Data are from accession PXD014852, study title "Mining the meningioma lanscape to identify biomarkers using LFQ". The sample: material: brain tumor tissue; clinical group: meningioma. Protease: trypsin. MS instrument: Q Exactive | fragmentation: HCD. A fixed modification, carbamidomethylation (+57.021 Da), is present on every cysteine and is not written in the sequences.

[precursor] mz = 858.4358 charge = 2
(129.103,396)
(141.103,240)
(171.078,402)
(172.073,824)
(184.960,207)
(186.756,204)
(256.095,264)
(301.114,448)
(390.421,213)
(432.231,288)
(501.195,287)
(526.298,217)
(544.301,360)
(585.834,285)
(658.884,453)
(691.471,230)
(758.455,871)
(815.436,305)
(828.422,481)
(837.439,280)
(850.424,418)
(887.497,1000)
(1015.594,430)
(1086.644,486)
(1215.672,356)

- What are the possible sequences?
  {"[Carbamyl]-QEAEEAKEALLQASR": "good, 90%"}

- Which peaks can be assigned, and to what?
  b1 172.073; b2 301.114; b4 501.195; y7 758.455; y8 887.497; y9 1015.594; y11 1215.672

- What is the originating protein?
  Moesin (MSN, P26038), residues 394 to 408.

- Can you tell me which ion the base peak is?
  Ion: y8. m/z: 887.497. Corresponds to the last 8 residues (EALLQASR), charge 1+.